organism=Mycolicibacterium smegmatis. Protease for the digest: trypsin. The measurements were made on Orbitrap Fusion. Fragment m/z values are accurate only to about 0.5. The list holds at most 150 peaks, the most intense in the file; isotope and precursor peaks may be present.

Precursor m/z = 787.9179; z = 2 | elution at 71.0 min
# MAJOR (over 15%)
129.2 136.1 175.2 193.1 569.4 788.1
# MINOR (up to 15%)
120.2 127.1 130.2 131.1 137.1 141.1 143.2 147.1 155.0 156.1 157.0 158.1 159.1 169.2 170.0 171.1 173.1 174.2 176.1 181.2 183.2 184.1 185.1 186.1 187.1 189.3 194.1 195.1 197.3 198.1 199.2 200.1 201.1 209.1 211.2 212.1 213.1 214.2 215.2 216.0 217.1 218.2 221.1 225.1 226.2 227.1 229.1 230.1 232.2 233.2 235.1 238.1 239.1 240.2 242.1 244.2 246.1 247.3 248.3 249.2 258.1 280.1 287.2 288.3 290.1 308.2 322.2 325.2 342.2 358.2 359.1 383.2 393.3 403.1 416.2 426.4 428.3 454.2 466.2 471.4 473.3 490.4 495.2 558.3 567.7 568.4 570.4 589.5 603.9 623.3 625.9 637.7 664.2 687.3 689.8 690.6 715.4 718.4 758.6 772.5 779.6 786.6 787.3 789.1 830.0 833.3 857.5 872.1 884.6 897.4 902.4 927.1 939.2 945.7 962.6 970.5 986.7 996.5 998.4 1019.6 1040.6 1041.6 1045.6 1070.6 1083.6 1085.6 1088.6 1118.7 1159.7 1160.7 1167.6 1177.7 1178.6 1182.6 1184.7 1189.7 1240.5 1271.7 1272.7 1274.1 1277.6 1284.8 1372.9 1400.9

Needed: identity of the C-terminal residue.
R, arginine.

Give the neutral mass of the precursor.
1573.821 Da, where the mass equals 2 times (m/z − 1.00728).

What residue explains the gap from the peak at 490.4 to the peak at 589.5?
The gap comes to 99.1. The residue that fits is valine (V), residue mass 99.1.

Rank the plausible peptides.
FRADVEAAIADLQR
Est. probability: 99%

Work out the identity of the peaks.
175.2,y1
416.2,y3
715.4,y6
857.5,y8
986.7,y9
1085.6,y10
1271.7,y12
490.4,b4
589.5,b5
718.4,b6
1159.7,b11
1400.9,b13
1182.6,y11-H2O
287.2,b2-NH3
358.2,b3-NH3
473.3,b4-NH3
1160.7,b11 isotope

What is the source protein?
Aminotransferase class III (MSMEI_0766, I7G2D5), residues 196 to 209.

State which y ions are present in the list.
y1, y3, y6, y8, y9, y10 and y12.